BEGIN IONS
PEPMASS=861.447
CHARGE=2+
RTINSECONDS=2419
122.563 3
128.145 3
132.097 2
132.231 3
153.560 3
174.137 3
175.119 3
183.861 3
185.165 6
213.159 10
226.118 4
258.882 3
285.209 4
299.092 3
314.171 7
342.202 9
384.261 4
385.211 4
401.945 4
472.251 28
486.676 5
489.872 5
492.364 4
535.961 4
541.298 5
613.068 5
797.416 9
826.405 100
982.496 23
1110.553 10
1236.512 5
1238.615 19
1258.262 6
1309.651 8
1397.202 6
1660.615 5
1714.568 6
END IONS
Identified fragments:
175.119: y1
472.251: y4
826.405: y7
982.496: y9
1110.553: y10
1238.615: y12
1309.651: y13
213.159: b2
342.202: b3
541.298: b6
797.416: b9
185.165: a2
226.118: PQ internal
314.171: LEA internal
385.211: LEAA internal
Best candidate: VLEAAGAQGVPQEPAER (0.99)
Formula: C73H120N22O26 | Bond coverage: 11 of 16 | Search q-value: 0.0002

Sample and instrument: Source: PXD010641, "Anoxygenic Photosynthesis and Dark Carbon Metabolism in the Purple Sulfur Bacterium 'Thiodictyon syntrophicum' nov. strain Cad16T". The sample was obtained from Candidatus Thiodictyon syntrophicum str. Cad16. The sample: strain: Cad16T; genome: GCA_002813775.1; material: cells from in situ dialysis bag culture; medium: autotrophic Pfennig's medium II; setting: Lake Cadagno chemocline, in situ. Peptides were generated by digestion with trypsin. Instrument: Q Exactive, HCD.